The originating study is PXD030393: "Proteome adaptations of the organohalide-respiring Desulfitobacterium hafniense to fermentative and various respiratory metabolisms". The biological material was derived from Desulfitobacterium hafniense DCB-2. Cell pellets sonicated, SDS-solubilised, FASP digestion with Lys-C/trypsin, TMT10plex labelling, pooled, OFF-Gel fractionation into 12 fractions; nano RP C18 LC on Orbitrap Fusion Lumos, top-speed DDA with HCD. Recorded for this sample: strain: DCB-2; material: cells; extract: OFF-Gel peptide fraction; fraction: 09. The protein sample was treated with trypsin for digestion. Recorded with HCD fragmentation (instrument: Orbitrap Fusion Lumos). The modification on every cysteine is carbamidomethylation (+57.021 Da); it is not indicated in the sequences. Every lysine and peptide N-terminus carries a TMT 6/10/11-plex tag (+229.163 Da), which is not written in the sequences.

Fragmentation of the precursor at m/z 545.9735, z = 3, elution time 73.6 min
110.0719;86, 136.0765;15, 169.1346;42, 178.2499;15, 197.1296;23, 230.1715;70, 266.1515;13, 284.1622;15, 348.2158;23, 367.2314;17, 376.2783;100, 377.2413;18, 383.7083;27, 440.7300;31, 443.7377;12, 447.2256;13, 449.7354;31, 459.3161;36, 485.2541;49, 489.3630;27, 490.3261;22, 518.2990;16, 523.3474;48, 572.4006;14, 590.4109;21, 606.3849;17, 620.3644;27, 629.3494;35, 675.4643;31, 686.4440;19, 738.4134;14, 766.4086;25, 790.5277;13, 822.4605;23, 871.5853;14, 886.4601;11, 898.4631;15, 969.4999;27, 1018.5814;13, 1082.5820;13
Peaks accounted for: no ion series assigned
Sequence: unidentified